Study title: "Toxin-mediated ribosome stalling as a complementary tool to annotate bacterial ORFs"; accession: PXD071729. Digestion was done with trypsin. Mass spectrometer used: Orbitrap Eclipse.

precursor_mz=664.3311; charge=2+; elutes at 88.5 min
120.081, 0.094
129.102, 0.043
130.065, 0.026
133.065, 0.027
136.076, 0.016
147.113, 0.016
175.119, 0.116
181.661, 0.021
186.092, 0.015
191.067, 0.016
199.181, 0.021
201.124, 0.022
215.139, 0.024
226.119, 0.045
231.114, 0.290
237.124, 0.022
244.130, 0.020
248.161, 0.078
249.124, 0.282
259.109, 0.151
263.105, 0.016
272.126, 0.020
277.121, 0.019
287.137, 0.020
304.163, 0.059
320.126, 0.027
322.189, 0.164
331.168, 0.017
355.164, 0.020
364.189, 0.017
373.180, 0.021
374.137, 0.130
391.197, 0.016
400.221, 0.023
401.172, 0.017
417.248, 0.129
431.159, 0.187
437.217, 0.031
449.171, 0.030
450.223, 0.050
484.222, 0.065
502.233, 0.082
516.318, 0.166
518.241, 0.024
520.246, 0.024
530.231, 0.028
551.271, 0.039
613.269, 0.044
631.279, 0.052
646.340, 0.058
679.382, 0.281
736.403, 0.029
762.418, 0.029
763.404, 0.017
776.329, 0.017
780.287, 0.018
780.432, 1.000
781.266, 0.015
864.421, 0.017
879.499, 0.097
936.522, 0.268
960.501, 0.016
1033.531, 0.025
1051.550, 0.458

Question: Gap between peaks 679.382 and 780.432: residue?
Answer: The interval measures 101.050 and matches threonine (T), residue mass 101.048.

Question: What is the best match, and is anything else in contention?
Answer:
1. EFDGVTYVLER (prob. 99%)

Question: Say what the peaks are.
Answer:
120.081	Imm-F
136.076	Imm-Y
175.119	y1
201.124	int. VT
249.124	a2
259.109	b2-H2O
263.105	int. FD
272.126	int. DGV
277.121	b2
287.137	y2-NH3
304.163	y2
320.126	int. FDG
364.189	int. VTY
374.137	b3-H2O
400.221	y3-NH3
417.248	y3
431.159	b4-H2O
449.171	b4
516.318	y4
530.231	b5-H2O
631.279	b6-H2O
679.382	y5
762.418	y6-H2O
763.404	y6-NH3
780.432	y6
879.499	y7
936.522	y8
1033.531	y9-H2O
1051.550	y9

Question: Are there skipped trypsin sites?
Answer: Zero missed sites.

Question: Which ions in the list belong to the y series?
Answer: y1, y2, y3, y4, y5, y6, y7, y8 and y9.